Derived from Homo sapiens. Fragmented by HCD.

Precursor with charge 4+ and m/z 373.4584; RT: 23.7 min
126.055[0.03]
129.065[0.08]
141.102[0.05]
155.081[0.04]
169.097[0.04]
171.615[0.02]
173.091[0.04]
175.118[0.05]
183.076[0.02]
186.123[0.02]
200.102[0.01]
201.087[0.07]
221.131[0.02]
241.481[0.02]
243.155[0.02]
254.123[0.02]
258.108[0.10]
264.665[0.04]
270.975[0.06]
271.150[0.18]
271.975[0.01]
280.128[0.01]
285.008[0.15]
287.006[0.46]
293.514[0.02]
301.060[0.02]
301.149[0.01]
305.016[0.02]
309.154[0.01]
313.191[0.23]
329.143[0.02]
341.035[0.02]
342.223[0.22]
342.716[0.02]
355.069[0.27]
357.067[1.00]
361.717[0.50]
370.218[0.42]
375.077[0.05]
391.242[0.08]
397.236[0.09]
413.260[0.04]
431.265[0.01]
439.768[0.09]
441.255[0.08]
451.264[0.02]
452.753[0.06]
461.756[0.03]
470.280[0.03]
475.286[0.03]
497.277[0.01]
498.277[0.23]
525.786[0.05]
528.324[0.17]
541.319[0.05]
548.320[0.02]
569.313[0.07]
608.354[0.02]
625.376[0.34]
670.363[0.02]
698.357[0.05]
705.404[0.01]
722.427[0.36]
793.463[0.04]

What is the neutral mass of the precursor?
Applying (m/z − 1.00728) × 4 yields 1489.804 Da.

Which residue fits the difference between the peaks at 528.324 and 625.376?
The observed gap, 97.052, agrees with the residue mass of proline (P), 97.053.

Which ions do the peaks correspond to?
{"175.118": "y1 +R", "528.324": "y4 +PQK", "264.665": "y4^2", "625.376": "y5 +P", "313.191": "y5^2", "722.427": "y6 +P", "361.717": "y6^2", "241.481": "y6^3", "793.463": "y7 +A", "397.236": "y7^2", "461.756": "y8^2 +E", "497.277": "y9^2 +A", "525.786": "y10^2 +G", "271.150": "b2 +RN", "370.218": "b3 +V", "441.255": "b4 +A", "221.131": "b4^2", "498.277": "b5 +G", "569.313": "b6 +A", "698.357": "b7 +E", "413.260": "y3-H2O", "608.354": "y5-NH3", "705.404": "y6-NH3", "452.753": "y8-H2O^2", "254.123": "b2-NH3", "243.155": "a2", "342.223": "a3", "470.280": "a5", "541.319": "a6", "670.363": "a7", "129.065": "int(AG)", "141.102": "int(AP-CO)", "169.097": "int(AP)", "173.091": "int(AE-CO)", "183.076": "int(AE-H2O)", "200.102": "int(AGA)", "201.087": "int(AE)", "258.108": "int(GAE)", "329.143": "int(AGAE)", "451.264": "int(PPQK)", "548.320": "int(PPPQK)"}

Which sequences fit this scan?
RNVAGAEAPPPQKR (secure, 99%)